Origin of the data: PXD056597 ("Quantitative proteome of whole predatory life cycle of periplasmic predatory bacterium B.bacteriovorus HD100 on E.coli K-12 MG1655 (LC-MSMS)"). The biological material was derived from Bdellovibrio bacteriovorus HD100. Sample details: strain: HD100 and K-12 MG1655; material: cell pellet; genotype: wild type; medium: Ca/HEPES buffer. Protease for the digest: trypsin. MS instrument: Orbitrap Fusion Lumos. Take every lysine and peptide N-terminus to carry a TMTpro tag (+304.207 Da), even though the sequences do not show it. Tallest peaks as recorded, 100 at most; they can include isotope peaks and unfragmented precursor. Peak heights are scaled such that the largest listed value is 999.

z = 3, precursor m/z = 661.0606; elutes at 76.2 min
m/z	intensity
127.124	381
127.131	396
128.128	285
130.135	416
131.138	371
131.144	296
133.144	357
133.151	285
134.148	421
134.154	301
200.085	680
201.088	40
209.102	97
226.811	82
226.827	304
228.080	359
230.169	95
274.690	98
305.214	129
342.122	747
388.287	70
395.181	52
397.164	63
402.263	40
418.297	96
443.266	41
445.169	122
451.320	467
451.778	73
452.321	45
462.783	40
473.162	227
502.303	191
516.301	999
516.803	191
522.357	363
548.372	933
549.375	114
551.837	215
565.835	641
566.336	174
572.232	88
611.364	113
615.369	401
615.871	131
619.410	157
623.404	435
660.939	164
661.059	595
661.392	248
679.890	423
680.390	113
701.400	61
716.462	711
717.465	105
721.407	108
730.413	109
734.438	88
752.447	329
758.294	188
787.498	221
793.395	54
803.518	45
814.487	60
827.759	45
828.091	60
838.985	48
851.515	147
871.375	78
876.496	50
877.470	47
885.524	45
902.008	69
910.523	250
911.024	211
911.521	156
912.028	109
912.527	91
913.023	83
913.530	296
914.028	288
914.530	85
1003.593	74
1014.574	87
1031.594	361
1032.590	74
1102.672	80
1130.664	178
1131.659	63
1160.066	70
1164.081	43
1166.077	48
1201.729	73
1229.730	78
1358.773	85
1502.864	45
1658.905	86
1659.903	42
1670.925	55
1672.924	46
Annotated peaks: y1 +K at 451.32; y2 +A at 522.36; y3 +T at 623.40; y4 +E at 752.45; y5 +V at 851.52; b5^2 at 451.78; b6 +E at 1031.59; b6^2 at 516.30; b7 +V at 1130.66; b7^2 at 565.84; b8 +V at 1229.73; b8^2 at 615.37; b9 +E at 1358.77; b9^2 at 679.89; b10^2 +T at 730.41; y4-H2O at 734.44; y11-H2O at 1502.86; b3-NH3 at 701.40; b4-NH3 at 814.49; b5-NH3 at 885.52; b5-NH3^2 at 443.27; b6-NH3 at 1014.57; b10-H2O^2 at 721.41; a6 at 1003.59; a7 at 1102.67; a8 at 1201.73; precursor^3 at 661.06; AE internal at 201.09; tag ion at 305.21; reporter at 127.12; reporter at 127.13; reporter at 128.13; reporter at 130.14; reporter at 131.14; reporter at 131.14; reporter at 133.14; reporter at 133.15; reporter at 134.15; reporter at 134.15; y1 isotope at 452.32; b6^2 isotope at 516.80; b7^2 isotope at 566.34; b8^2 isotope at 615.87; precursor^3 isotope at 661.39; b9^2 isotope at 680.39; b6 isotope at 1032.59; b7 isotope at 1131.66
First choice: RWALAEVVETAK
Reliability: almost certain, 99%
Formula: C78[13C]14H151N19[15N]4O24
Calculated monoisotopic mass: 1980.1653 Da
Error: -2.7 ppm
Cleavages seen: 7 of 11
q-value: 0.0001
Source protein: Small ribosomal subunit protein uS17 (rpsQ, Q6MJ23)
Organism: Bdellovibrio bacteriovorus
Neutral mass: 1980.160 Da
Order not fixed by the main ion series: R1-A5